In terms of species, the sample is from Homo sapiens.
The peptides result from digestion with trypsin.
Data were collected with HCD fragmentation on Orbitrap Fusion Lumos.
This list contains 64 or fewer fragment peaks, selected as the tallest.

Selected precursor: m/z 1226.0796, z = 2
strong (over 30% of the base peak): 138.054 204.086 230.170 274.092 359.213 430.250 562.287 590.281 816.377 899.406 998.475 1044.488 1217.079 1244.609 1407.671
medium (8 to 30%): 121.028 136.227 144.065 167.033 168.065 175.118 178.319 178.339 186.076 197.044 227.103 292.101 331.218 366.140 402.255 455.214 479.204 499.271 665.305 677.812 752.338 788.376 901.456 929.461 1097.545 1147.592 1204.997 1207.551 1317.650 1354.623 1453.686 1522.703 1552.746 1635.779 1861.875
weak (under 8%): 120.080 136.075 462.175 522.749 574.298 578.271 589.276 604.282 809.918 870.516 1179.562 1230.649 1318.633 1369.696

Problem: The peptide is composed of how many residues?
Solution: 19 residues.

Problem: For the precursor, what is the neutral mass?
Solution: A neutral mass of 2450.145 Da follows from (m/z − 1.00728) × 2.

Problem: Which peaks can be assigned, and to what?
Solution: y1 +R = 175.12; y4 +SC(cam)G = 479.20; y5 +V = 578.27; y6 +S = 665.31; y7 +S = 752.34; y8 +F = 899.41; y9 +V = 998.48; y10 +V = 1097.55; y11 +F = 1244.61; y12 +Y = 1407.67; y13 +D = 1522.70; y14 +L = 1635.78; y16 +PE = 1861.88; b1 +(tmt)-E = 359.21; b2 +A = 430.25; b3 +C(cam) = 590.28; b5 +PE = 816.38; b6 +L = 929.46; b7 +D = 1044.49; b8 +Y = 1207.55; b9 +F = 1354.62; b10 +V = 1453.69; b11 +V = 1552.75; y4-NH3 = 462.18; a1 = 331.22; a2 = 402.26; a3 = 562.29; a5 = 788.38; a8 = 1179.56; precursor-H2O^2 = 1217.08; int(PE) = 227.10; int(PELD) = 455.21; imm. F = 120.08; imm. Y = 136.08; whole tag = 230.17

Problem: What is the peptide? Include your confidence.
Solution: (tmt)-EAC(cam)PELDYFVVFSSVSC(cam)GR
How sure: 99%

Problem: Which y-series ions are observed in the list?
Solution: y1, y4, y5, y6, y7, y8, y9, y10, y11, y12, y13, y14 and y16.

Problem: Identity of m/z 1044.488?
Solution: The ion at m/z 1044.488 is b7, corresponding to the first 7 residues (EACPELD), charge 1+.

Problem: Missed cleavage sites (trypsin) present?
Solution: It has none.

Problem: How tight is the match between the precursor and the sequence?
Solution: theoretical_mz=1226.0797; error=-0.1 ppm.